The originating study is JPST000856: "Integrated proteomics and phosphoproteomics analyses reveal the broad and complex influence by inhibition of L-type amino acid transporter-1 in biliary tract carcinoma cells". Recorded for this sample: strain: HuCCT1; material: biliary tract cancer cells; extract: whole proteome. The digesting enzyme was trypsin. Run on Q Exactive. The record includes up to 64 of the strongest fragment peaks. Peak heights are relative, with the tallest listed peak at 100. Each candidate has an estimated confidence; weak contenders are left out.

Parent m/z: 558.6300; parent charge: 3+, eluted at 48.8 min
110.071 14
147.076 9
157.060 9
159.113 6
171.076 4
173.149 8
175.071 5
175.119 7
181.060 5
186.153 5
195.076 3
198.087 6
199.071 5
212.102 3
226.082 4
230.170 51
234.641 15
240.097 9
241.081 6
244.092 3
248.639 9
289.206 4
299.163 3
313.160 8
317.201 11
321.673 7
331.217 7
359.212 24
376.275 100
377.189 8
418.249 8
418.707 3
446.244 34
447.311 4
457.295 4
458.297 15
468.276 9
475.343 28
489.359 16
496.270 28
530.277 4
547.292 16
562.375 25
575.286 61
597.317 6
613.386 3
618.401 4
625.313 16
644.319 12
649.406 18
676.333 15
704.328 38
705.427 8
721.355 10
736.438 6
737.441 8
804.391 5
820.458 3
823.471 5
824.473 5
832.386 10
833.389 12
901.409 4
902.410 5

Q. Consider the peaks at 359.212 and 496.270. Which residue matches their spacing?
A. The step is 137.058; histidine (H) has residue mass 137.059 and matches it.

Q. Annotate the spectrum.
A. {"376.275": "y1", "489.359": "y2", "618.401": "y3", "705.427": "y4", "820.458": "y5", "359.212": "b1", "496.270": "b2", "248.639": "b2++", "625.313": "b3", "313.160": "b3++", "377.189": "b4++", "418.707": "b5-H2O++", "331.217": "a1", "468.276": "a2", "597.317": "a3", "110.071": "imm(H)", "230.170": "intact tag"}

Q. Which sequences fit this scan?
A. (+229.16)-EHEQTDSEIK(+229.16)
Chance of being right: 0.99

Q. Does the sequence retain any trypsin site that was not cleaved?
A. It has none.